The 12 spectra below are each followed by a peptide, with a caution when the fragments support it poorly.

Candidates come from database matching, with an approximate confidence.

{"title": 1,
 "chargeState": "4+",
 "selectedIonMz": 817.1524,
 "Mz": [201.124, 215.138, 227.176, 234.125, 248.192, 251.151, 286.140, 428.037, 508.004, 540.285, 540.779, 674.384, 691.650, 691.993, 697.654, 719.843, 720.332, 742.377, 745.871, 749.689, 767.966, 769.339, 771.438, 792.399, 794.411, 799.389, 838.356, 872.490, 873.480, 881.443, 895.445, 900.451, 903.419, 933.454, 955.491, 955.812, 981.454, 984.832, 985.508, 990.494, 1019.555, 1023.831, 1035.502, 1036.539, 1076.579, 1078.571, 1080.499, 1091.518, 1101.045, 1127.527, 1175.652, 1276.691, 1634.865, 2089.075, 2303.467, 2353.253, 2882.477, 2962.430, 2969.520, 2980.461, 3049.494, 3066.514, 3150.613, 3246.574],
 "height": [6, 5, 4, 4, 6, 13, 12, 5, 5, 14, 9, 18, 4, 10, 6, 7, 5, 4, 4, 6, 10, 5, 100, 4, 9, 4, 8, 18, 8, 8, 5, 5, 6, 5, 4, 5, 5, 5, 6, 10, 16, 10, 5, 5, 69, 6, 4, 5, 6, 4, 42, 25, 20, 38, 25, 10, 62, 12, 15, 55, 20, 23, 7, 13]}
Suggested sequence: TPSPSSSRPIS(+79.97)PGLSYASHTVGFTPPTSLTR
Est. probability: 0.55
Alternative assignments: TPSPS(+79.97)SSRPISPGLSYASHTVGFTPPTSLTR (confidence 0.10); TPSPSS(+79.97)SRPISPGLSYASHTVGFTPPTSLTR (confidence 0.10); TPSPSSS(+79.97)RPISPGLSYASHTVGFTPPTSLTR (confidence 0.10)
Source protein: Coiled-coil domain-containing protein 6 (CCDC6, Q16204)
Explained peaks, assuming the first: int LS (201.124); int LT (215.138); b3 (286.140); b11-98(2+) (540.285); y6 (674.384); b20(3+) (697.654); y14-17(2+) (742.377); y28(4+) (745.871); b22(3+) (749.689); y7 (771.438); y8 (872.490); y9 (1019.555); y20-17(2+) (1036.539); y10 (1076.579); y11 (1175.652); y12 (1276.691); y20 (2089.075); y28-98 (2882.477); y28-18 (2962.430); y29-98 (2969.520); y28 (2980.461); y29-18 (3049.494)

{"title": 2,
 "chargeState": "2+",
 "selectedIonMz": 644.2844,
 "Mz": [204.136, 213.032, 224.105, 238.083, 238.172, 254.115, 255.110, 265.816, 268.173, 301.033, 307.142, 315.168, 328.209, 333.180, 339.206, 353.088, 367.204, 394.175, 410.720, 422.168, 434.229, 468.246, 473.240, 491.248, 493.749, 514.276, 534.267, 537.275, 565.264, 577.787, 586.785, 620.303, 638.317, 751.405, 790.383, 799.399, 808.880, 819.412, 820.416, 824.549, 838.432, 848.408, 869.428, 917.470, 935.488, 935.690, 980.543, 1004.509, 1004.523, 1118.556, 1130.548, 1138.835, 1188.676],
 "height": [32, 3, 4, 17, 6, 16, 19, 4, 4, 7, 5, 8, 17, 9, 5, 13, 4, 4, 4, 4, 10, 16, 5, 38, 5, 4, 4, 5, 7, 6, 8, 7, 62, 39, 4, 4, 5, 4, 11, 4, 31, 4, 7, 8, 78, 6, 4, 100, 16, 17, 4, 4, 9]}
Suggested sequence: ANS(+79.97)PSLFGTEGK
Est. probability: 0.99
Alternative assignments: n/a
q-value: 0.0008; Source protein: SH3 domain-containing kinase-binding protein 1 (SH3KBP1, Q96B97)
Explained peaks: y2 (204.136); b3-98 (255.110); y3-18 (315.168); y3 (333.180); b3 (353.088); y7-18(2+) (367.204); y8-18(2+) (410.720); y4 (434.229); y9(2+) (468.246); y5-18 (473.240); y5 (491.248); y6-18 (620.303); y6 (638.317); y7 (751.405); y8-18 (820.416); y8 (838.432); y9-18 (917.470); y9 (935.488); y10-98 (1004.509); y11-98 (1118.556)

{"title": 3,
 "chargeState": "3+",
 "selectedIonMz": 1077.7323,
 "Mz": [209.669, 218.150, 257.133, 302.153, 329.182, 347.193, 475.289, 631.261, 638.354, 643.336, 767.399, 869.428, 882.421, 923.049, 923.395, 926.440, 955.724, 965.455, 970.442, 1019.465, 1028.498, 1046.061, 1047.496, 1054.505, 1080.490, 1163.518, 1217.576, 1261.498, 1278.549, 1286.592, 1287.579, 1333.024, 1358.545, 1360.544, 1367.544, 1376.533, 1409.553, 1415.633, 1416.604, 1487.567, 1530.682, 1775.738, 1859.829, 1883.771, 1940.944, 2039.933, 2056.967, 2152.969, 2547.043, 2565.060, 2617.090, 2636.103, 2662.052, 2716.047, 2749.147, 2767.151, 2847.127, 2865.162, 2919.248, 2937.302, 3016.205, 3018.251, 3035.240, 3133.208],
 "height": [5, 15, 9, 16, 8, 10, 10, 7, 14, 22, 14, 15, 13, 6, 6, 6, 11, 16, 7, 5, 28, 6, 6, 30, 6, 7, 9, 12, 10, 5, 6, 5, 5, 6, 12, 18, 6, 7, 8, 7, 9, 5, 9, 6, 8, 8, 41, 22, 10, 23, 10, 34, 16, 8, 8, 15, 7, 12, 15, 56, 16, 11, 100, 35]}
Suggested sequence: GLMAGGRPEGQYS(+79.97)EDEDT(+79.97)DT(+79.97)DEYKEAK
Est. probability: 0.95
Alternative assignments: n/a
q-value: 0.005; Source protein: Chaperone Ric-8A (RIC8A, Q9NPQ8)
Explained peaks: y2 (218.150); b3 (302.153); y3-18 (329.182); y3 (347.193); y4 (475.289); y10-98(2+) (631.261); y5 (638.354); b7 (643.336); y6 (767.399); b9 (869.428); y7 (882.421); y8-98 (965.455); b11 (1054.505); y9-98 (1080.490); b12 (1217.576); y10-98 (1261.498); b13-98 (1286.592); b13-17 (1367.544); y11-98 (1376.533); b14-98 (1415.633); b15-98 (1530.682)

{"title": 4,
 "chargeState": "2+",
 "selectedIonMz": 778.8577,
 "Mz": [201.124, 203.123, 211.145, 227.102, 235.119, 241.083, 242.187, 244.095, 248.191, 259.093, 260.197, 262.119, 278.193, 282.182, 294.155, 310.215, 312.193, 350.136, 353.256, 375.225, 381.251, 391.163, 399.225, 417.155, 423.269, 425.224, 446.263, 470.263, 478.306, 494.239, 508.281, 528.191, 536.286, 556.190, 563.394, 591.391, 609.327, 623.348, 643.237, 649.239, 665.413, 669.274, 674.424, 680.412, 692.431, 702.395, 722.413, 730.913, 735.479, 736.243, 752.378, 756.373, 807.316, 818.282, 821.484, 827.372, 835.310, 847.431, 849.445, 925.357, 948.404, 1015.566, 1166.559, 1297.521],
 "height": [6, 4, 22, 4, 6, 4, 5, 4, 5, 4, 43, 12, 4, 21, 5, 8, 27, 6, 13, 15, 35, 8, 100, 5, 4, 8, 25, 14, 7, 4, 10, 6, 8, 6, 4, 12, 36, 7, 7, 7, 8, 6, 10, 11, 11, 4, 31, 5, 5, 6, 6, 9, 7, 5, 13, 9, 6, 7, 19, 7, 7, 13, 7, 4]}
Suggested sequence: FNEC(+47.98)GHVLYADIK
Est. probability: 0.90
Alternative assignments: n/a
Source protein: Heterogeneous nuclear ribonucleoprotein M (HNRNPM, P52272)
Explained peaks: y2-18 (242.187); y2 (260.197); b2 (262.119); int GHV (294.155); int YAD (350.136); y3 (375.225); b3 (391.163); y4 (446.263); y9(2+) (508.281); y5 (609.327); y6 (722.413); b6 (736.243); a7 (807.316); b7-17 (818.282); y7 (821.484); b7 (835.310); b8 (948.404); y9 (1015.566); y10 (1166.559); b11 (1297.521)

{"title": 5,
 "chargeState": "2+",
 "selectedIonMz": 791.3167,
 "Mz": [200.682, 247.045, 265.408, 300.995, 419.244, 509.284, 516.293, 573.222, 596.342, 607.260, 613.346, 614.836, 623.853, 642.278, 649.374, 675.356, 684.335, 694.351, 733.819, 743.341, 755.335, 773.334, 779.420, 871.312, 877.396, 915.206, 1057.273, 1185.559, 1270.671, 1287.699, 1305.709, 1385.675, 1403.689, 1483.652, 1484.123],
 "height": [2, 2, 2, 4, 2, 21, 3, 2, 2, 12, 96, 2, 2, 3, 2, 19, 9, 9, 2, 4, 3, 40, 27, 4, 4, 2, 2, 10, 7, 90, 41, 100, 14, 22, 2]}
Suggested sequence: SLS(+79.97)RT(+79.97)PS(+79.97)PPPFR
Est. probability: 0.50
Alternative assignments: S(+79.97)LSRT(+79.97)PS(+79.97)PPPFR (confidence 0.30); S(+79.97)LS(+79.97)RTPS(+79.97)PPPFR (confidence 0.05)
Source protein: Arginine/serine-rich coiled-coil protein 2 (RSRC2, Q7L4I2)
Explained peaks, assuming the first: y3 (419.244); y4 (516.293); b5-98 (607.260); y5 (613.346); y10-98(2+) (642.278); y7-98 (779.420); b7-98 (871.312); y7 (877.396)

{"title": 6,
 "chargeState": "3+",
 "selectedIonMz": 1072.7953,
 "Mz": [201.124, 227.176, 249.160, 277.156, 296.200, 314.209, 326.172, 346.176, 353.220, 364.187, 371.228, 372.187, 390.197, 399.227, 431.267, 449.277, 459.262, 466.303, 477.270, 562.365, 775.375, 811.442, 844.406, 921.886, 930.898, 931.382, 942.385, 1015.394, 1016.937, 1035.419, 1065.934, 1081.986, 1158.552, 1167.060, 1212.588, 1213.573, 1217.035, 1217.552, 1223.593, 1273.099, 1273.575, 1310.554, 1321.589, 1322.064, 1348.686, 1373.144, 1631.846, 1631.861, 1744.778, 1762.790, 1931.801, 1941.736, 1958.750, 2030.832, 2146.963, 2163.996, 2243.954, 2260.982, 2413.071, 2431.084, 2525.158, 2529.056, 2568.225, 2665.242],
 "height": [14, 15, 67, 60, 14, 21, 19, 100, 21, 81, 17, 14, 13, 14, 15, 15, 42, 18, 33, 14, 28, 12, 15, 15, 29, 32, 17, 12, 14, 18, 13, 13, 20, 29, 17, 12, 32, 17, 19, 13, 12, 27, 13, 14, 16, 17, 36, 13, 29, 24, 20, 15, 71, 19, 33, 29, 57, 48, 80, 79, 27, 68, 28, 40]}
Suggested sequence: LYSLLGIDLTAPSNNS(+79.97)S(+79.97)PRDS(+79.97)PC(+57.02)KENK
Est. probability: 0.45
Alternative assignments: LYSLLGIDLTAPS(+79.97)NNSS(+79.97)PRDS(+79.97)PC(+57.02)KENK (confidence 0.40)
Source protein: Protein strawberry notch homolog 1 (SBNO1, A3KN83)
Explained peaks, assuming the first: int SL (201.124); int LL (227.176); a2 (249.160); b2 (277.156); int SLL (314.209); b3-18 (346.176); b3 (364.187); int SLLG (371.228); y3-18 (372.187); y3 (390.197); int LGID (399.227); a4 (449.277); b4-18 (459.262); b4 (477.270); y6 (775.375); y7-98 (844.406); y7 (942.385); y17-98(2+) (1015.394); y10-98 (1212.588); y10 (1310.554); y16-98 (1958.750); y22-98 (2529.056)

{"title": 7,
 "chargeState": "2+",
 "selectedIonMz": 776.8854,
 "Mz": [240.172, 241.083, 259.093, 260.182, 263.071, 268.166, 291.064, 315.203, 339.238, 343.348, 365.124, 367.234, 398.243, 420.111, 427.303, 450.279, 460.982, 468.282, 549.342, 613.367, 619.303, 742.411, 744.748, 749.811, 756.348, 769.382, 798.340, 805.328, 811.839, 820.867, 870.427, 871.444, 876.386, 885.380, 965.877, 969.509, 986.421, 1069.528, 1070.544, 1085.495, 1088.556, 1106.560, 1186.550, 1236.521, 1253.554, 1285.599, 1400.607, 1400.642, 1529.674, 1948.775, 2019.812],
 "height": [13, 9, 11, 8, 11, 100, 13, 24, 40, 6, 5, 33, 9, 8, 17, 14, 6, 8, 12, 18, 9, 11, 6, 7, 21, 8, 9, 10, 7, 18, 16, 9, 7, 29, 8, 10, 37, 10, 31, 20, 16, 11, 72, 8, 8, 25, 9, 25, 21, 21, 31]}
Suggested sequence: PGLVTVTSSQST(+79.97)PAK
Est. probability: 0.80
Alternative assignments: PGLVTVTSSQS(+79.97)TPAK (confidence 0.10); PGLVTVTSS(+79.97)QSTPAK (confidence 0.05)
Source protein: Denticleless protein homolog (DTL, Q9NZJ0)
Explained peaks, assuming the first: a3 (240.172); b3 (268.166); y3 (315.203); a4 (339.238); b4 (367.234); y4-98 (398.243); b5 (468.282); b6-18 (549.342); y7 (798.340); y8 (885.380); y9 (986.421); y10 (1085.495); y11-98 (1088.556); y12 (1285.599)

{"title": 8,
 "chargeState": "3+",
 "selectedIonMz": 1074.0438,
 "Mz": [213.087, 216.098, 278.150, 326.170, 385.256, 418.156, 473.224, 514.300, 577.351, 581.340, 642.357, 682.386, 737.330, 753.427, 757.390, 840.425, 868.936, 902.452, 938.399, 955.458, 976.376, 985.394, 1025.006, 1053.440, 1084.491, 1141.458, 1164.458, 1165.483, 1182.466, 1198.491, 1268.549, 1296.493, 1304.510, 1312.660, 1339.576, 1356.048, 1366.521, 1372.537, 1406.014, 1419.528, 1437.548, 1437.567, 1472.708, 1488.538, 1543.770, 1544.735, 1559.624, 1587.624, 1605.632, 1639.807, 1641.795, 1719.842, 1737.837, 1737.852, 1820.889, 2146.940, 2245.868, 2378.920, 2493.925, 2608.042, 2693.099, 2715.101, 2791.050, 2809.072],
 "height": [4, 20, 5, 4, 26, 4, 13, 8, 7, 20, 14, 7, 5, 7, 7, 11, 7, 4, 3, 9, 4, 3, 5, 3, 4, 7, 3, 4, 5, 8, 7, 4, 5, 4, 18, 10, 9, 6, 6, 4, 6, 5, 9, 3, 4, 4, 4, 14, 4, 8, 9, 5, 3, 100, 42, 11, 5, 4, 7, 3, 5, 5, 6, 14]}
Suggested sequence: SQSDLDDQHDYDS(+79.97)VAS(+79.97)DEDT(+79.97)DQEPLR
Est. probability: 0.98
Alternative assignments: n/a
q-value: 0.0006; Source protein: ARF GTPase-activating protein GIT1 (GIT1, Q9Y2X7)
Explained peaks: b2 (216.098); y3 (385.256); b4 (418.156); y4 (514.300); y5 (642.357); y6 (757.390); y7-98 (840.425); y7 (938.399); y8-98 (955.458); y9-98 (1084.491); y9-18 (1164.458); y9 (1182.466); b11 (1304.510); y11-98 (1366.521); b12 (1419.528); y12-98 (1437.548); b13-98 (1488.538); b14-98 (1587.624)

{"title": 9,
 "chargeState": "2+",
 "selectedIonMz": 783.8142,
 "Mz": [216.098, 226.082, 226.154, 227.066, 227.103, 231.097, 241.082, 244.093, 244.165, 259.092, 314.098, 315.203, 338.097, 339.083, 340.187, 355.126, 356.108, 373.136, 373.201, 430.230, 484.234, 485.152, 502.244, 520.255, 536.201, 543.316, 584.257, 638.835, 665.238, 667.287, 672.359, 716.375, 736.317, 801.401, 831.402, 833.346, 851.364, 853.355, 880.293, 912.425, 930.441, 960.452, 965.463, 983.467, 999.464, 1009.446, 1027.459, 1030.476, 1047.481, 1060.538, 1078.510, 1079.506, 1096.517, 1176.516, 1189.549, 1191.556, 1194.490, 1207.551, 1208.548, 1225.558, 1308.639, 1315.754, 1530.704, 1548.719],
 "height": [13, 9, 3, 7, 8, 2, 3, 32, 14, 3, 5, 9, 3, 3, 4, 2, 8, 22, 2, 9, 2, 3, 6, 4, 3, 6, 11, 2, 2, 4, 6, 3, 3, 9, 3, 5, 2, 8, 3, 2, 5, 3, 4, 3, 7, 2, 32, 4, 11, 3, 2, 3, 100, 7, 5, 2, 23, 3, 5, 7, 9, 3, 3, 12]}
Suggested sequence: NEEPS(+79.97)EEEIDAPK
Est. probability: 0.99
Alternative assignments: n/a
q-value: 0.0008; Source protein: Nucleolar RNA helicase 2 (DDX21, Q9NR30)
Explained peaks: a2 (216.098); b2-18 (226.082); y2-18 (226.154); b2-17 (227.066); int EP (227.103); int EE-28 (231.097); int EE-18 (241.082); b2 (244.093); y2 (244.165); int EE (259.092); y3 (315.203); b3-18 (355.126); b3-17 (356.108); b3 (373.136); y4 (430.230); y5 (543.316); y6 (672.359); y7 (801.401); y8-18 (912.425); y8 (930.441); y9-98 (999.464); y10-98 (1096.517); y10 (1194.490); y11-98 (1225.558)

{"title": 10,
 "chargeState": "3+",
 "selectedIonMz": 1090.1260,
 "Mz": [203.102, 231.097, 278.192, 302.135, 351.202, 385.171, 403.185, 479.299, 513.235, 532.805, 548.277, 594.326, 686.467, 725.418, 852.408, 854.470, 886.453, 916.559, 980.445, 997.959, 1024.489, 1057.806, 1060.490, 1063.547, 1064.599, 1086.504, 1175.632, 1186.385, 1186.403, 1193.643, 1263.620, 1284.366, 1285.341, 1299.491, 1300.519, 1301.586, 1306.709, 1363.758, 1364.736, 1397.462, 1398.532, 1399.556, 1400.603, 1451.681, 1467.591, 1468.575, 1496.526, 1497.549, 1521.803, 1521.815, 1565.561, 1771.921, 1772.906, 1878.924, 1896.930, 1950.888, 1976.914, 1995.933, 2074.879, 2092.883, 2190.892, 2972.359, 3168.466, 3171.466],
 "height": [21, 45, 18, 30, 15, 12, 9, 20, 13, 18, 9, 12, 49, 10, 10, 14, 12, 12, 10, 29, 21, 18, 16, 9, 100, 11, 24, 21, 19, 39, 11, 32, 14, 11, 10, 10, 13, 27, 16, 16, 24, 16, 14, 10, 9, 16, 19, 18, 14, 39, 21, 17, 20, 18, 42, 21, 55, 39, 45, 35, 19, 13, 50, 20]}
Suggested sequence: TEATQGLDYVPSAGTIS(+79.97)PTS(+79.97)S(+79.97)LEEDKGFK
Est. probability: 0.50
Alternative assignments: TEATQGLDYVPSAGTISPT(+79.97)S(+79.97)S(+79.97)LEEDKGFK (confidence 0.05)
Explained peaks, assuming the first: a2 (203.102); b2 (231.097); b3 (302.135); y3 (351.202); b4-18 (385.171); b4 (403.185); y4 (479.299); b5-18 (513.235); y5 (594.326); y7 (852.408); b10-18 (1060.490); y10 (1299.491); y19-98 (2092.883); y19 (2190.892)

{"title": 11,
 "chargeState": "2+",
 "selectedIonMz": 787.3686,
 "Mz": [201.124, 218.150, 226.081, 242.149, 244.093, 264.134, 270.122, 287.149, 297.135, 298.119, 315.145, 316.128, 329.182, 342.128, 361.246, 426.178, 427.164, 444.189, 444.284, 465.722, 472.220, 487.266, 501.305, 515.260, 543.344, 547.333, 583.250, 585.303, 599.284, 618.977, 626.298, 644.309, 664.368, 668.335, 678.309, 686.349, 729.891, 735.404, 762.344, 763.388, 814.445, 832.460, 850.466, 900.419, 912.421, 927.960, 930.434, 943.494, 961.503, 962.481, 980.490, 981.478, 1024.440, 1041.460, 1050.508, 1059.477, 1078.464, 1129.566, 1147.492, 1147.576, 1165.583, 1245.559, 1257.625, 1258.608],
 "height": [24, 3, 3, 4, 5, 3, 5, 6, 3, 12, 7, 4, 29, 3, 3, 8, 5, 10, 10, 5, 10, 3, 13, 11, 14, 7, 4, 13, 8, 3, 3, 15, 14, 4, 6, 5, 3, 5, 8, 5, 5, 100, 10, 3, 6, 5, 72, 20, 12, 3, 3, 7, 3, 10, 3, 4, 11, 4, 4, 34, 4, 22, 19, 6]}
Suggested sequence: SLQWEPAYGT(+79.97)LTK
Est. probability: 0.70
Alternative assignments: SLQWEPAYGTLT(+79.97)K (confidence 0.30)
Source protein: Rap guanine nucleotide exchange factor 6 (RAPGEF6, Q8TEU7)
Explained peaks, assuming the first: b2 (201.124); int LQ (242.149); int QW-28 (287.149); int WE-18 (298.119); int QW (315.145); int WE (316.128); b3 (329.182); y3 (361.246); int QWE-18 (426.178); int QWE (444.189); y4-98 (444.284); y8(2+) (465.722); a4 (487.266); y5-98 (501.305); b4 (515.260); y5 (599.284); b5-18 (626.298); b5 (644.309); y6-98 (664.368); y11-18(2+) (678.309); y7-98 (735.404); y6 (762.344); y8-98 (832.460); y8-18 (912.421); y8 (930.434); y9-98 (961.503); y9-18 (1041.460); y9 (1059.477); y10-98 (1147.576); y10 (1245.559)

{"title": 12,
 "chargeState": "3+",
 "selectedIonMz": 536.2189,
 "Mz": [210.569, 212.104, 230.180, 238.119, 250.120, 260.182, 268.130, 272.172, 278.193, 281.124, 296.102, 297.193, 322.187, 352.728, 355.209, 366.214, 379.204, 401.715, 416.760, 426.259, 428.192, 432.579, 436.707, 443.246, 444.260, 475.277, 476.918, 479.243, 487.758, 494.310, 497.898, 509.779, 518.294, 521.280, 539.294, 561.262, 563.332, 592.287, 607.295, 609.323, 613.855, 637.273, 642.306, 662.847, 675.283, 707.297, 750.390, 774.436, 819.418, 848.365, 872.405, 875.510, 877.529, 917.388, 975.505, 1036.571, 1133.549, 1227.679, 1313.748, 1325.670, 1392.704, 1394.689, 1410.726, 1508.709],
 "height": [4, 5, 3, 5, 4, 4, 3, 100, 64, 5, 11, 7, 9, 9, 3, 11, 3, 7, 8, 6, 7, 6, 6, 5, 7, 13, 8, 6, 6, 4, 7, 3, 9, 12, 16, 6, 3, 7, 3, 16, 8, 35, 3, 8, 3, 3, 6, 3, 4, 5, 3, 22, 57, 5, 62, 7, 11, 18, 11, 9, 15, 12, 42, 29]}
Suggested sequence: KS(+79.97)PAKS(+79.97)PNPST(+79.97)PR
Est. probability: 0.90
Alternative assignments: KS(+79.97)PAKS(+79.97)PNPS(+79.97)TPR (confidence 0.10)
Source protein: Ribosomal L1 domain-containing protein 1 (RSL1D1, O76021)
Explained peaks, assuming the first: y2 (272.172); b2 (296.102); int PAK (297.193); y3-98 (355.209); b4-98 (366.214); b8-98(2+) (436.707); b5-98 (494.310); y5-98 (539.294); b5 (592.287); y11-98(2+) (607.295); y5 (637.273); y7-98 (750.390); y7 (848.365); b8-98 (872.405); y8-98 (917.388)

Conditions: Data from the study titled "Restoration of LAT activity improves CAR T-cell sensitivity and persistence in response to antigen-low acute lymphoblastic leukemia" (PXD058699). Sample organism: Homo sapiens. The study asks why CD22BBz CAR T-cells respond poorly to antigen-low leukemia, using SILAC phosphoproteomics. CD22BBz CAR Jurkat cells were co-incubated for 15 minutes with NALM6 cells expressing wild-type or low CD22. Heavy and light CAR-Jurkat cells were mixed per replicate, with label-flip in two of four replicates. Digestion enzyme: trypsin. MS used: Q Exactive HF-X. Note that fragments of known charge are reported as if singly charged.